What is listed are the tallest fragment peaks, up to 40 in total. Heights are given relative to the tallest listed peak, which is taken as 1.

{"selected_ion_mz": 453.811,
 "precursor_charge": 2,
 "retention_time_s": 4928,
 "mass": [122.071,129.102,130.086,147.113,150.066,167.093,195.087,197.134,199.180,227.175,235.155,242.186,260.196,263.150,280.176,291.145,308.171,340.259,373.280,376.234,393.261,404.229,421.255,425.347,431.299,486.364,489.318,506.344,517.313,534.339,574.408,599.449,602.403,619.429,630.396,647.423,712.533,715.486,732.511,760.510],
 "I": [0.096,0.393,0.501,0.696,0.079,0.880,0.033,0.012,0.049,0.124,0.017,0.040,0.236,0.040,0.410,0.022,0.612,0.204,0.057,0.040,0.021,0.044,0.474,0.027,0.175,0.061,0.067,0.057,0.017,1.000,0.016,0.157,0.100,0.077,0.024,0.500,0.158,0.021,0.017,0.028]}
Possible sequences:
#1 (+57.02)-HLILLIK, probability 70%
#2 H(+57.02)LILLIK, probability 20%
Neutral mass: 905.607 Da
Annotated peaks, taking the likeliest candidate:
- 147.11: y1
- 260.20: y2
- 373.28: y3
- 486.36: y4
- 599.45: y5
- 712.53: y6
- 195.09: b1
- 308.17: b2
- 421.26: b3
- 534.34: b4
- 647.42: b5
- 760.51: b6
- 129.10: y1-H2O
- 130.09: y1-NH3
- 242.19: y2-H2O
- 167.09: a1
- 280.18: a2
- 393.26: a3
- 506.34: a4
- 619.43: a5
- 732.51: a6
- 199.18: int(LI-CO)
- 227.18: int(LI)
- 340.26: int(LIL)

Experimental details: Proteolysis: trypsin. Mass spectrometer: Orbitrap Exploris 480. Fragmentation method: HCD.